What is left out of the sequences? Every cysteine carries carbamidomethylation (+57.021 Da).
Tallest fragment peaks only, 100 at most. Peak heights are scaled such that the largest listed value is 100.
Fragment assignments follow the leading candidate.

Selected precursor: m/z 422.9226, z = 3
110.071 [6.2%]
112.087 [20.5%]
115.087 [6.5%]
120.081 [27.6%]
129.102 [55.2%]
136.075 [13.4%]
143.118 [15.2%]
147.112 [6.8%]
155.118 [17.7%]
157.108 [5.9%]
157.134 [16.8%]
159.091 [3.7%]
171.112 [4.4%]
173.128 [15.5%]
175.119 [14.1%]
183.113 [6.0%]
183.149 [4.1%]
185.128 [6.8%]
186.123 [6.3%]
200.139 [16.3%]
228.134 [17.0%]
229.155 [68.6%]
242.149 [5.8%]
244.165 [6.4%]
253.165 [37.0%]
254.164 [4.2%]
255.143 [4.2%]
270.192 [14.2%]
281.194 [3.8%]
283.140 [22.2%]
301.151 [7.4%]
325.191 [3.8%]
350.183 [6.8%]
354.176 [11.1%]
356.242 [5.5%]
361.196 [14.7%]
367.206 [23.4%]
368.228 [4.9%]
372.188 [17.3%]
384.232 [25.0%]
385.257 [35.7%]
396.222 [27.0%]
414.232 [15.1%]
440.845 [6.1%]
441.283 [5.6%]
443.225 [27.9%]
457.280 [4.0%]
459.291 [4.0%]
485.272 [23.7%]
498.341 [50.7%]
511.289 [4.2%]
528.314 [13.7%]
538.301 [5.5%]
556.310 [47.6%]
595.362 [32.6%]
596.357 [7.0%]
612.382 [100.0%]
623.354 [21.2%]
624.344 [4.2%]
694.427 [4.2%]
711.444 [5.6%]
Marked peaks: y5 = 612.382, y2 = 229.155, y4 = 498.341, b6 = 556.310, y3 = 385.257, y5-NH3 = 595.362, b4-H2O = 396.222, b5 = 485.272, b3-H2O = 283.140, R-NH3 immonium = 112.087, internal NL = 228.134, internal IA-CO = 157.134, internal NL-CO = 200.139, internal AV-CO = 143.118, b4 = 414.232, internal LR = 270.192, a6 = 528.314, b3 = 301.151, internal IA = 185.128, internal GK = 186.123, internal AAV = 242.149, y6 = 711.444, b6-H2O = 538.301, y3-NH3 = 368.228, internal AV = 171.112, internal RP = 254.164, y6-NH3 = 694.427, b10-NH3 2+ = 511.289, a5 = 457.280
Likeliest peptide: N(+0.98)GKIAAVNLRPL
Confidence in the match: very high
Chemical formula: C56H99N17O16 | Precursor mass error: +0.3 ppm | Matched intensity: 59% | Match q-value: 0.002 | Protein: Cold-shock DNA-binding protein family (SAMN04488557_2673, A0A1I7NPY7) | Precursor neutral mass: 1265.746 Da | Residues the ladder does not order: N1-K3, P11-L12

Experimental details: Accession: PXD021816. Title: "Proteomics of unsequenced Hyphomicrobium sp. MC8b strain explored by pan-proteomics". Source species: Hyphomicrobium sp. MC8b. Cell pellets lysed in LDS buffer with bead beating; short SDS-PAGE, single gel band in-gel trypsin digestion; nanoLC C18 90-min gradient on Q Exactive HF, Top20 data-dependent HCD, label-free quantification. The sample: strain: MC8b; material: cells; medium: mineral minimal medium; time: exponential phase; genome: PRJEB40967. Enzyme: trypsin. Source instrument: Q Exactive HF.